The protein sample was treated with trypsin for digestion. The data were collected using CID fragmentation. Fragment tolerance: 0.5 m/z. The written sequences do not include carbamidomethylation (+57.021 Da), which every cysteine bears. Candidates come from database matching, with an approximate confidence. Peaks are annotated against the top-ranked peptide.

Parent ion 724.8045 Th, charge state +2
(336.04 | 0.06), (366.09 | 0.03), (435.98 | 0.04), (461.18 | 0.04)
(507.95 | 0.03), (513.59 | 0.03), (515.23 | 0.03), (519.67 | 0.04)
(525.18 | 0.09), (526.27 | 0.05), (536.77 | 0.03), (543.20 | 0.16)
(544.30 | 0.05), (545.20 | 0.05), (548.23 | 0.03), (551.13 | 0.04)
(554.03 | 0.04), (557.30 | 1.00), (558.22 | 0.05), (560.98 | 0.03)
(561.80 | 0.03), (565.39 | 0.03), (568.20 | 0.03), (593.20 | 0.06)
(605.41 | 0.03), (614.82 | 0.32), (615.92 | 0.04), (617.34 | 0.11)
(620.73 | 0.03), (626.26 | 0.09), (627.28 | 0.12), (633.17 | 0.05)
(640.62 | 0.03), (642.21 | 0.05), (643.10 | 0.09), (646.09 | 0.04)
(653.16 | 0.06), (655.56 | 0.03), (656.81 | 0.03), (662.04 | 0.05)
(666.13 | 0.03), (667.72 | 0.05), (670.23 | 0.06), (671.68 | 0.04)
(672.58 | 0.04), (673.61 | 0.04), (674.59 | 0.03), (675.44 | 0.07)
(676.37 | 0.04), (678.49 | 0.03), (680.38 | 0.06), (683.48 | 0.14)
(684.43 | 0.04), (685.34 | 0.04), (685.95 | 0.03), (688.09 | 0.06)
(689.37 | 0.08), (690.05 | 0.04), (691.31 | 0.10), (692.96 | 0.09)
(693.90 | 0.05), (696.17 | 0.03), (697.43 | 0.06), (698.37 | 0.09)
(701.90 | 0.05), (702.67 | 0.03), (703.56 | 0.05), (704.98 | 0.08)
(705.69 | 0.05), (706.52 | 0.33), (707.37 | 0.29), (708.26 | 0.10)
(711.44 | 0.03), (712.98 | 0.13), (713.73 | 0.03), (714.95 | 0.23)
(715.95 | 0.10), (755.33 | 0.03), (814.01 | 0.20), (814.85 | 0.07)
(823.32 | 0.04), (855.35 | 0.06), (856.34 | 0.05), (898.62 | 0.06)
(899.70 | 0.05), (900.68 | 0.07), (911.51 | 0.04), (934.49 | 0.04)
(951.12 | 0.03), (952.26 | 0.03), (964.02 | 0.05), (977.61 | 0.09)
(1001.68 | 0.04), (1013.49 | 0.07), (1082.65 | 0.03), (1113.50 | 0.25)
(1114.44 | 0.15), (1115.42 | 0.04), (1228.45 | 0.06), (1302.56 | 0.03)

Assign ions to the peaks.
626.26 (y5), 755.33 (y6 +E), 1113.50 (y9 +PCT), 557.30 (y9^2), 1228.45 (y10 +D), 614.82 (y10^2), 336.04 (b3 +GYD), 593.20 (b5 +PC), 823.32 (b7 +TE), 1302.56 (b11)

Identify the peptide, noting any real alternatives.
{"GYDPCTEQYSTK": "secure"}

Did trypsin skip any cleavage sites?
Zero.

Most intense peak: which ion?
The m/z 557.30 peak is y9^2, meaning the last 9 residues (PCTEQYSTK), charge 2+.

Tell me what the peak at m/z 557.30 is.
At m/z 557.30 the ion is y9^2, which denotes the last 9 residues (PCTEQYSTK), charge 2+.

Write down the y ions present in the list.
y5, y6, y9 and y10.